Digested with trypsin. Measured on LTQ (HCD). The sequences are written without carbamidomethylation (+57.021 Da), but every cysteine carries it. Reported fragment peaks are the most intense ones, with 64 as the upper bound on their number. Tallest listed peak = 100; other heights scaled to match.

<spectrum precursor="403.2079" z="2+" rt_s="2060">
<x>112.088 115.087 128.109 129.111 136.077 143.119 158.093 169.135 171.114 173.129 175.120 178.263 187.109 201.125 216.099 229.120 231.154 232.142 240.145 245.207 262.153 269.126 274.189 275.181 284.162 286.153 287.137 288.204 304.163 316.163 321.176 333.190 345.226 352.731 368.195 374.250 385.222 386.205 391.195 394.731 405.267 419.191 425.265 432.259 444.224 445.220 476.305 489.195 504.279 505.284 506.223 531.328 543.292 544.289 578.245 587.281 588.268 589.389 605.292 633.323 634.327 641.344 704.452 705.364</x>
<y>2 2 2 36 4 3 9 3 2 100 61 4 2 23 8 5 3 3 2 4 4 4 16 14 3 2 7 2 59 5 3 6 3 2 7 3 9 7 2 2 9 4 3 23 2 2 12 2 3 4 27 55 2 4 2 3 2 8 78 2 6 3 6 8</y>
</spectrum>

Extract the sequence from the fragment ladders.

The neutral mass of the precursor (m/z 403.2079, 2+) is 804.401 Da.

y series read C-terminus first; origin at water plus a proton (19.018):
y1 175.120: +156.102 = R
y2 304.163: +129.043 = E
y3 419.191: +115.028 = D
y4 506.223: +87.032 = S
y5 605.292: +99.069 = V
Spacing between the final y ion and MH+: 200.12 = a mass that would fit L/I + S, or T + V

These steps get as far as [gap 200.12]VSDER, leaving the gaps open.

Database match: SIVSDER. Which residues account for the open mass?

SI weighs 200.116, for the gap of 200.12.
Peptide mass: 804.398 Da (calculated).

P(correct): 0.99
Peak annotations:
a2 173.129
y5 605.292
y1 175.120
y2 304.163
y4 506.223
b2 201.125
y1-NH3 158.093
y2-NH3 287.137
y3 419.191
y5-H2O 587.281
y4-NH3 489.195
y5-NH3 588.268
immonium R-NH3 112.088
internal VS 187.109
y2-H2O 286.153